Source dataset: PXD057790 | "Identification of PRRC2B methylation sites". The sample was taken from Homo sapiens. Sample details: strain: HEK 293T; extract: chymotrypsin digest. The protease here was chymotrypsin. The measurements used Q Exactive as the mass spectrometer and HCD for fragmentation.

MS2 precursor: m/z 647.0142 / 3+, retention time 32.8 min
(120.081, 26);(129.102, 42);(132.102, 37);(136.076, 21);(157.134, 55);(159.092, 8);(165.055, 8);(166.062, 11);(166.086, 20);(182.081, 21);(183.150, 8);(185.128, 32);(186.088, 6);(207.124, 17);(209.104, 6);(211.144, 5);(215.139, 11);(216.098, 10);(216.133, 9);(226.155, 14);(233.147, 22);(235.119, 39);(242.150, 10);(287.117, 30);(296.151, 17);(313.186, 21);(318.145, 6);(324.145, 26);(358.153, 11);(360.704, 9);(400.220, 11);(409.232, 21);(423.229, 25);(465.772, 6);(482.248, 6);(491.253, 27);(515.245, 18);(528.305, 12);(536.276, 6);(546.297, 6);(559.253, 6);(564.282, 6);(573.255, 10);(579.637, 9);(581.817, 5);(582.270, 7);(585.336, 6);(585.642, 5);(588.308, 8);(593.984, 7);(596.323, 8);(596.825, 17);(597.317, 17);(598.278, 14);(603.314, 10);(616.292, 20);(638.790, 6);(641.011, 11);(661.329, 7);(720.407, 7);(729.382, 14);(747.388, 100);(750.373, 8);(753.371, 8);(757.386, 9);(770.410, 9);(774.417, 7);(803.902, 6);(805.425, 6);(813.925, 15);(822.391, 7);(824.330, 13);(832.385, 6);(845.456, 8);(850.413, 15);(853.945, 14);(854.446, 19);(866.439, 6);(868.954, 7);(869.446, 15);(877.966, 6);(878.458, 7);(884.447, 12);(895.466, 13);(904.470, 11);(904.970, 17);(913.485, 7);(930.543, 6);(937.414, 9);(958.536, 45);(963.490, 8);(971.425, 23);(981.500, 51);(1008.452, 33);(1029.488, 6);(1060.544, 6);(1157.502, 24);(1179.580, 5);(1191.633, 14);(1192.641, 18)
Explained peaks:
m/z 132.102: y1
m/z 136.076: Y immonium
m/z 157.134: a2
m/z 183.150: internal-PL-CO
m/z 185.128: b2
m/z 207.124: internal-PH-CO
m/z 211.144: internal-PL
m/z 215.139: y2-H2O
m/z 216.098: internal-QS
m/z 216.133: internal-SK
m/z 226.155: internal-PK
m/z 233.147: y2
m/z 235.119: internal-PH
m/z 242.150: internal-LQ
m/z 313.186: b3
m/z 318.145: internal-GYP
m/z 400.220: b4
m/z 423.229: b8++
m/z 482.248: y9-H2O++
m/z 491.253: y9++
m/z 515.245: internal-PKSSD
m/z 585.336: b6
m/z 585.642: y16+++
m/z 588.308: b11-NH3++
m/z 596.323: y11++
m/z 596.825: b11++
m/z 616.292: internal-PKSSDT
m/z 641.011: precursor-H2O+++
m/z 729.382: y7-H2O
m/z 747.388: y7
m/z 770.410: y14++
m/z 813.925: y15++
m/z 845.456: b8
m/z 853.945: b16++
m/z 854.446: b16++ M+1
m/z 866.439: y8-H2O
m/z 868.954: y16-H2O++
m/z 869.446: y16-NH3++
m/z 877.966: y16++
m/z 884.447: y8
m/z 895.466: b17-H2O++
m/z 904.470: b17++
m/z 904.970: b17++ M+1
m/z 930.543: a9
m/z 958.536: b9
m/z 963.490: y9-H2O
m/z 981.500: y9
m/z 1191.633: y11
m/z 1192.641: b11
Best match: ALQSKGYPLPHPKSSDTL [99%]
Elemental formula: C87H139N23O27; Calculated mass: 1938.0211 Da; Share of listed intensity explained: 59%; From protein: Protein PRRC2B (PRRC2B, Q5JSZ5); Location: 751-768; Species: Homo sapiens; Observed mass: 1938.021 Da